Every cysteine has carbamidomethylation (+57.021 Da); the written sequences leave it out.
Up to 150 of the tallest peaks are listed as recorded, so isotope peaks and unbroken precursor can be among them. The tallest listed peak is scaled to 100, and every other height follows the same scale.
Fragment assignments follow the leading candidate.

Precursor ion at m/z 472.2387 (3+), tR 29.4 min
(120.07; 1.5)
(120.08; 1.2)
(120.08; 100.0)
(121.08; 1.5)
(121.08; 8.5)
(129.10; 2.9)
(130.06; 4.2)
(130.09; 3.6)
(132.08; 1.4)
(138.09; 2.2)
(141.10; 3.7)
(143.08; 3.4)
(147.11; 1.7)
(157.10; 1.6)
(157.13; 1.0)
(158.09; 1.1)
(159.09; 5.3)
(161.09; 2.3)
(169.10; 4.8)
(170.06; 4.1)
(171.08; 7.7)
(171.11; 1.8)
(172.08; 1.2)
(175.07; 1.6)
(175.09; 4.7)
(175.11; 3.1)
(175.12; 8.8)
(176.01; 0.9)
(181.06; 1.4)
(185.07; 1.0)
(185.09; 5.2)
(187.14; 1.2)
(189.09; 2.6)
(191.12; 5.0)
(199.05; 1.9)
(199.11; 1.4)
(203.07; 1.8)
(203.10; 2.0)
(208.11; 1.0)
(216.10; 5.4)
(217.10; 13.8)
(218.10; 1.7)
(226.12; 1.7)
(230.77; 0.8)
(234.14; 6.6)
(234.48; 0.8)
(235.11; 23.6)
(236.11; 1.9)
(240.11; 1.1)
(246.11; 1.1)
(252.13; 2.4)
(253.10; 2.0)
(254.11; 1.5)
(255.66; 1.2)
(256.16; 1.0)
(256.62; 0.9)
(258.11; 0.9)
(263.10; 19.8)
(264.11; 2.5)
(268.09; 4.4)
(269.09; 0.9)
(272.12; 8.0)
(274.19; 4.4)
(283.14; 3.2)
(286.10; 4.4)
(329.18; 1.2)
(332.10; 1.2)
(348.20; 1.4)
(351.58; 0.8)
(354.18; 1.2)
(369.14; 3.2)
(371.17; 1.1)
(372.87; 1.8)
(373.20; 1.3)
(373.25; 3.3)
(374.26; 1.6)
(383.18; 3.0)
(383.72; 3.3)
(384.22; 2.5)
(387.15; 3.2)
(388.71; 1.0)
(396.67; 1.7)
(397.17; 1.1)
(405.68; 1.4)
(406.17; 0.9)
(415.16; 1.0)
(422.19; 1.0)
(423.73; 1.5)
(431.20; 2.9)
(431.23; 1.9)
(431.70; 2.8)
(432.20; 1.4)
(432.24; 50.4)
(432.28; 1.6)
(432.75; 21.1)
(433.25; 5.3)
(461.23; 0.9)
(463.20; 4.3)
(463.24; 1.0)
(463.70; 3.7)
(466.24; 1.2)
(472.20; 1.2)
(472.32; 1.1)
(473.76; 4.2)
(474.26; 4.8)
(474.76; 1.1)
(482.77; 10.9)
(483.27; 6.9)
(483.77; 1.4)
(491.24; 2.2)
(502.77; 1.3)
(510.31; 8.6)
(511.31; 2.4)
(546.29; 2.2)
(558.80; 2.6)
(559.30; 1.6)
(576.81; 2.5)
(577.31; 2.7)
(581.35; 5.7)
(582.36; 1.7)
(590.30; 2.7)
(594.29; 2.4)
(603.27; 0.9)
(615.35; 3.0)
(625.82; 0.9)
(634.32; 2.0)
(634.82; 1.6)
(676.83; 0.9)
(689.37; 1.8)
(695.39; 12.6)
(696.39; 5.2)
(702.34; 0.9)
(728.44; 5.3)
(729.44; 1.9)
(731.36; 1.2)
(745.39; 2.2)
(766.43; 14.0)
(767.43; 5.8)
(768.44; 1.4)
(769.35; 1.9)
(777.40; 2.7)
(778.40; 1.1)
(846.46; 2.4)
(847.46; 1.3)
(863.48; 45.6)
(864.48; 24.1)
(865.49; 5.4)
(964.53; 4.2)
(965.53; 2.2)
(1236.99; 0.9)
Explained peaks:
m/z 175.12: y1+
m/z 274.19: y2+
m/z 373.25: y3+
m/z 510.31: y4+
m/z 255.66: y4++
m/z 581.35: y5+
m/z 695.39: y6+
m/z 348.20: y6++
m/z 766.43: y7+
m/z 383.72: y7++
m/z 863.48: y8+
m/z 432.24: y8++
m/z 964.53: y9+
m/z 482.77: y9++
m/z 576.81: y11++
m/z 634.32: y12++
m/z 263.10: b2+
m/z 158.09: y1-NH3+
m/z 846.46: y8-NH3+
m/z 423.73: y8-NH3++
m/z 474.26: y9-NH3++
m/z 235.11: a2+
m/z 466.24: precursor-H2O+++
m/z 141.10: internal PA-CO
m/z 161.09: internal ST-CO
m/z 169.10: internal PA
m/z 171.08: internal ST-H2O
m/z 171.11: internal TP-CO
m/z 175.07: internal DS-CO
m/z 175.11: internal TT-CO
m/z 185.09: internal TT-H2O
m/z 189.09: internal ST
m/z 199.11: internal TP
m/z 203.07: internal DS
m/z 203.10: internal TT
m/z 283.14: internal PAN
m/z 354.18: internal PANA
m/z 491.24: internal PANAH
m/z 590.30: internal PANAHV
m/z 120.08: imm. F
m/z 121.08: imm. F 13C
m/z 172.08: internal ST-H2O 13C
m/z 236.11: a2+ 13C
m/z 264.11: b2+ 13C
m/z 374.26: y3+ 13C
m/z 384.22: y7++ 13C
m/z 432.75: y8++ 13C
m/z 433.25: y8++ 13C2
m/z 474.76: y9-NH3++ 13C
m/z 483.27: y9++ 13C
m/z 483.77: y9++ 13C2
m/z 511.31: y4+ 13C
m/z 577.31: y11++ 13C
m/z 582.36: y5+ 13C
m/z 634.82: y12++ 13C
m/z 696.39: y6+ 13C
m/z 767.43: y7+ 13C
m/z 768.44: y7+ 13C2
m/z 847.46: y8-NH3+ 13C
m/z 864.48: y8+ 13C
m/z 865.49: y8+ 13C2
m/z 965.53: y9+ 13C
Top hit: FDSTTPANAHVVR (prob. 99%)
Elemental formula: C61H95N19O20
Matched intensity: 71%
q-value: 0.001
Protein match: Uncharacterized protein (NVIE_016740, A0A060HS03)
Residues: 128-140
Species: Nitrososphaera viennensis

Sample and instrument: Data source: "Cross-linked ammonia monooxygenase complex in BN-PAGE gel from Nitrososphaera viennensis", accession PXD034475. The sample is from Nitrososphaera viennensis EN76. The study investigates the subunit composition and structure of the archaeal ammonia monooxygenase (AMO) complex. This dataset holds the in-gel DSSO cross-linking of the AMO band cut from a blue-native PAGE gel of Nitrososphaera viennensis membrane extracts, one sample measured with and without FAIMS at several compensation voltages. Conditions of this sample: strain: EN76; material: membrane protein complex (ammonia monooxygenase band); treatment: DSSO cross-linking; medium: freshwater medium with ammonium chloride and pyruvate, continuous culture; extract: DDM membrane extract, BN-PAGE band 7. Enzyme: trypsin. Precursors were fragmented using HCD; instrument: Q Exactive HF.